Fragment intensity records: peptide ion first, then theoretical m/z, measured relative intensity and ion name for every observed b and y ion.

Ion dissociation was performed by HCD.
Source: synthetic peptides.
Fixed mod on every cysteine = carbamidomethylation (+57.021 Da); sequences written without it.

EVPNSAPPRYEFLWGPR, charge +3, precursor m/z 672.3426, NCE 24
175.119	1	y1
229.118	14	b2
258.140	1	y4 2+
272.172	1	y2
326.171	1	b3
329.193	2	y3
515.273	3	y4
598.283	1	b6
612.320	1	y9 2+
660.846	3	y10 2+
709.372	64	y11 2+
744.891	18	y12 2+
775.425	2	y6
788.407	34	y13 2+
845.428	24	y14 2+
872.428	1	b15 2+
893.955	100	y15 2+

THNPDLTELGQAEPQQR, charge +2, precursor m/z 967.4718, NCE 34
175.119	16	y1
239.114	100	b2
353.157	40	b3
511.251	7	b9 2+
528.289	45	y4
728.369	8	y6
913.449	28	y8
1026.533	13	y9
1155.575	17	y10
1256.623	19	y11
1369.707	25	y12
1581.787	62	y14
1695.830	9	y15

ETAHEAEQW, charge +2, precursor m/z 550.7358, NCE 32
205.097	100	y1
320.140	9	b6 2+
439.194	44	b4
568.236	48	b5
639.273	62	b6
768.316	63	b7
896.374	37	b8

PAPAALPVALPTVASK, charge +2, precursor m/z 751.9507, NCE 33
147.113	5	y1
169.097	28	b2
234.145	4	y2
266.150	7	b3
305.182	5	y3
337.187	13	b4
404.250	2	y4
408.224	31	b5
491.800	6	y10 2+
521.308	25	b6
548.342	2	y11 2+
602.351	39	y6
618.361	2	b7
667.906	9	y14 2+
715.435	7	y7
717.429	1	b8
786.472	9	y8
788.466	2	b9
885.540	4	y9
901.551	2	b10
982.593	100	y10
1095.677	11	y11
1166.714	6	y12
1334.804	5	y14

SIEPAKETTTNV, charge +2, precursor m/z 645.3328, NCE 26
118.086	3	y1
201.123	71	b2
232.129	24	y2
330.166	41	b3
333.177	7	y3
427.219	1	b4
434.225	2	y4
480.753	36	y9 2+
498.256	2	b5
529.772	1	b10 2+
535.272	1	y5
545.275	7	y10 2+
586.793	3	b11 2+
626.351	1	b6
664.315	1	y6
755.393	3	b7
792.410	4	y7
856.441	4	b8
863.447	4	y8
957.489	8	b9
960.500	100	y9
1058.536	15	b10
1089.542	27	y10
1172.579	5	b11

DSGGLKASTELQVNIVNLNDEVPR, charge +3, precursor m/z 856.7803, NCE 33
175.119	19	y1
186.124	2	y3 2+
203.066	7	b2
272.172	68	y2
315.166	2	b7 2+
317.109	12	b4
371.240	21	y3
430.193	17	b5
473.727	11	b10 2+
500.283	34	y4
530.269	14	b11 2+
558.288	7	b6
594.299	15	b12 2+
615.310	11	y5
629.325	15	b7
643.833	9	b13 2+
700.854	3	b14 2+
716.357	8	b8
729.353	36	y6
757.396	13	b15 2+
817.405	9	b9
842.437	26	y7
920.494	4	b18 2+
946.448	75	b10
956.480	88	y8
1055.548	100	y9
1059.532	29	b11
1168.632	19	y10
1187.590	23	b12
1282.675	36	y11
1286.659	7	b13
1381.743	13	y12
1400.702	7	b14
1509.802	2	y13

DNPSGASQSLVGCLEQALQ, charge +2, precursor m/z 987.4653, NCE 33
147.076	100	y1
230.077	20	b2
260.160	62	y2
327.130	4	b3
331.198	6	y3
414.162	7	b4
459.256	14	y4
471.183	6	b5
542.221	31	b6
629.253	10	b7
757.311	10	b8
844.343	10	b9
918.435	5	y8
957.427	12	b10
1017.503	4	y9
1056.496	19	b11
1113.517	3	b12
1130.587	3	y10
1273.548	4	b13

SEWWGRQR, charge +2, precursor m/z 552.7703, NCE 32
175.119	66	y1
217.082	15	b2
258.654	7	y4 2+
303.178	15	y2
403.161	22	b3
444.733	100	y6 2+
516.300	11	y4
702.379	10	y5
802.363	16	b6
930.422	11	b7

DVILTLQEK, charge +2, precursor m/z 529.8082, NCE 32
147.113	5	y1
215.103	82	b2
276.155	11	y2
328.187	29	b3
366.219	1	y6 2+
404.214	17	y3
422.761	1	y7 2+
441.271	2	b4
517.298	26	y4
542.318	1	b5
618.346	90	y5
731.430	100	y6
844.514	71	y7

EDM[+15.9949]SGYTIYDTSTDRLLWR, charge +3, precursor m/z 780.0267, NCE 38
175.119	46	y1
245.077	11	b2
361.198	8	y2
372.237	29	y5 2+
392.112	6	b3
474.282	8	y3
480.275	2	y7 2+
523.791	3	y8 2+
574.315	100	y9 2+
587.366	13	y4
631.828	15	y10 2+
713.360	39	y11 2+
743.468	10	y5
769.902	33	y12 2+
820.426	59	y13 2+
901.957	22	y14 2+
930.468	33	y15 2+
973.984	26	y16 2+

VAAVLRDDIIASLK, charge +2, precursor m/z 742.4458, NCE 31
147.113	80	y1
171.113	22	b2
242.150	25	b3
260.197	56	y2
341.218	8	b4
347.229	66	y3
418.266	56	y4
420.732	9	b8 2+
454.302	2	b5
477.274	23	b9 2+
531.350	19	y5
533.816	23	b10 2+
569.335	12	b11 2+
572.340	2	y10 2+
610.404	6	b6
612.851	9	b12 2+
621.874	4	y11 2+
644.434	22	y6
657.393	12	y12 2+
692.912	12	y13 2+
725.430	14	b7
759.461	6	y7
840.457	71	b8
874.488	8	y8
953.541	100	b9
1030.589	4	y9
1066.625	59	b10
1137.663	58	b11
1143.673	6	y10
1224.695	63	b12
1242.742	4	y11
1313.779	4	y12
1337.779	47	b13

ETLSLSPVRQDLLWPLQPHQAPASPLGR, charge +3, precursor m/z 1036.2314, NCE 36
175.119	18	y1
231.098	8	b2
344.182	5	b3
442.277	16	y4
517.281	14	y10 2+
529.309	10	y5
565.807	14	y11 2+
697.399	84	y7
734.905	4	y14 2+
768.436	67	y8
819.946	5	b14 2+
868.473	3	b15 2+
896.495	51	y9
1033.554	19	y10
1130.607	100	y11
1226.638	31	b11
1238.682	4	y22 2+
1258.665	11	y12
1282.198	4	y23 2+
1339.722	17	b12
1452.806	31	b13
1468.802	22	y14
1638.885	17	b14